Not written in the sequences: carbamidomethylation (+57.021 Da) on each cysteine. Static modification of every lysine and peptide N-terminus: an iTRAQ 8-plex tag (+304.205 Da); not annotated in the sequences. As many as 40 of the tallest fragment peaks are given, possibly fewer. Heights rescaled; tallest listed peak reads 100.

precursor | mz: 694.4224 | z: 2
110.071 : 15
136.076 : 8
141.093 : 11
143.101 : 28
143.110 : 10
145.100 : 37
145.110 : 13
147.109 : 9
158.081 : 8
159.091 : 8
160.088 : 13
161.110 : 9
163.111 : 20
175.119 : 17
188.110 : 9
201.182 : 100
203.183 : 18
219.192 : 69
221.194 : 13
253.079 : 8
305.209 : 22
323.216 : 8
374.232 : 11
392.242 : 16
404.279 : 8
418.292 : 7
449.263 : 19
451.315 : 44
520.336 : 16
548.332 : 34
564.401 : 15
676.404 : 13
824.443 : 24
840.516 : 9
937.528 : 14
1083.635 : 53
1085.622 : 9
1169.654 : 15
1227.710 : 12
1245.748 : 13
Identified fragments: 451.32 y1 +K, 564.40 y2 +L, 840.52 y4 +FE, 392.24 b1 +S, 449.26 b2 +G, 548.33 b3 +V, 824.44 b5 +FE, 937.53 b6 +L, 520.34 a3, 305.21 tag ion
Proposed sequence: SGVFELK (0.98)
Mods: only the fixed ones
Precursor mass error: -2.1 ppm
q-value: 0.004
Protein: Putative obg-like ATPase 1 isoform X5 (C7M84_013801, A0A423SV48)
Position in protein: 181-187
Species: Penaeus vannamei
Measured neutral mass: 1386.830 Da

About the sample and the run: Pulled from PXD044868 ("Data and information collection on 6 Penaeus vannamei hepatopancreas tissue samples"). This one is from Penaeus vannamei. Experimental condition: material: hepatopancreas; treatment: white spot syndrome virus infection; time: 12 h post infection. The protein sample was treated with trypsin for digestion. Acquired on Q Exactive HF.